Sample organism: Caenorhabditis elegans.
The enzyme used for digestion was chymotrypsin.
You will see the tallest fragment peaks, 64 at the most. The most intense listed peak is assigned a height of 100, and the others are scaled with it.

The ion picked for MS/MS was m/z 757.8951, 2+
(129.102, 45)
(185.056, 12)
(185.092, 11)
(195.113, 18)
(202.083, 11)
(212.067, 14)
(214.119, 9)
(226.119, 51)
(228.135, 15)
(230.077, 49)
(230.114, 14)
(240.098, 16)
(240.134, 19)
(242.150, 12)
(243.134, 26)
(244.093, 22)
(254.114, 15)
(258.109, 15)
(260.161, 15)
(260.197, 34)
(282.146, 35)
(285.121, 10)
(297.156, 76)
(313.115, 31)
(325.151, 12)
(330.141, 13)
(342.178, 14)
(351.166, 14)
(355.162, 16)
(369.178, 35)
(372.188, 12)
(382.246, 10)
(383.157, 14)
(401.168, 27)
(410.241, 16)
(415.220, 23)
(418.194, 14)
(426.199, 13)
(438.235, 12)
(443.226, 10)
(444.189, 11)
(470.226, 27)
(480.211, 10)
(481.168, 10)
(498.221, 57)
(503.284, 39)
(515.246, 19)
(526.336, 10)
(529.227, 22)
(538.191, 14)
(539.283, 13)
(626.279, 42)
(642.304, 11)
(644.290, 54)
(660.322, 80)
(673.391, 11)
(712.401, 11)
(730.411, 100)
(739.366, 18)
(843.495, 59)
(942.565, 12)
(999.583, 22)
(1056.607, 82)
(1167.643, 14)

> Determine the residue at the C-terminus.
Residue: leucine or isoleucine (L/I).

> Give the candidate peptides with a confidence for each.
  DNTQGGVIGGINEKL, probability 0.99

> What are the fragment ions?
| m/z | ion |
|---|---|
| 202.08 | a2 |
| 212.07 | b2-H2O |
| 214.12 | internal-GGV |
| 228.14 | internal-IGG |
| 230.08 | b2 |
| 260.20 | y2 |
| 313.12 | b3-H2O |
| 342.18 | internal-QGGV |
| 372.19 | internal-NEK |
| 503.28 | y4 |
| 673.39 | y6 |
| 712.40 | y7-H2O |
| 730.41 | y7 |
| 843.50 | y8 |
| 942.57 | y9 |
| 999.58 | y10 |
| 1056.61 | y11 |
| 1167.64 | y12-NH3 |